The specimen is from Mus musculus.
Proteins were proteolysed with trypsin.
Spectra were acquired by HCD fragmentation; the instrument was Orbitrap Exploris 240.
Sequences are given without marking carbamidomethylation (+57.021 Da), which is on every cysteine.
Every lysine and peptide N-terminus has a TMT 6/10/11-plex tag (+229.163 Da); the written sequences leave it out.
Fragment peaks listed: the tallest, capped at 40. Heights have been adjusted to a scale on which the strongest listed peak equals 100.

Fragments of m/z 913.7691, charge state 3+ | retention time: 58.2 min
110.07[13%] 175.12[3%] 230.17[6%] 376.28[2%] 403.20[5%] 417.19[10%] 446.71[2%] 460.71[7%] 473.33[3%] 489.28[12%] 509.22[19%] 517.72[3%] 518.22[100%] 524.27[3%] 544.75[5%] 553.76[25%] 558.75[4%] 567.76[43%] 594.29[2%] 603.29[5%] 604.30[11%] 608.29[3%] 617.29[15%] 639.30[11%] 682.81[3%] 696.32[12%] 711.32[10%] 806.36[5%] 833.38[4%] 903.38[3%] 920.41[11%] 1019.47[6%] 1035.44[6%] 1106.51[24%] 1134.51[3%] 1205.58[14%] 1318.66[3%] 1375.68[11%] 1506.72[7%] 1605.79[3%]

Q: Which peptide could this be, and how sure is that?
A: YMN[Deamidated]GHSDVVMGLVSVNSDDLNSR (secure)

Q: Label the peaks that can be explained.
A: 175.12: y1, 489.28: y4, 604.30: y5, 806.36: y7, 1019.47: y9, 1106.51: y10, 553.76: y10²⁺, 1205.58: y11, 603.29: y11²⁺, 1318.66: y12, 1375.68: y13, 1506.72: y14, 1605.79: y15, 524.27: b2, 639.30: b3, 696.32: b4, 833.38: b5, 417.19: b5²⁺, 920.41: b6, 460.71: b6²⁺, 1035.44: b7, 518.22: b7²⁺, 1134.51: b8, 567.76: b8²⁺, 617.29: b9²⁺, 682.81: b10²⁺, 711.32: b11²⁺, 544.75: y10-H2O²⁺, 594.29: y11-H2O²⁺, 903.38: b6-NH3, 509.22: b7-H2O²⁺, 558.75: b8-H2O²⁺, 608.29: b9-H2O²⁺, 110.07: H immonium, 230.17: whole tag

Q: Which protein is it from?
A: Cystathionine gamma-lyase (Cth, Q8VCN5), residues 212 to 234.

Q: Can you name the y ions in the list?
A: y1, y4, y5, y7, y9, y10, y11, y12, y13, y14 and y15.

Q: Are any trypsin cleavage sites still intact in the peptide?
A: There are none.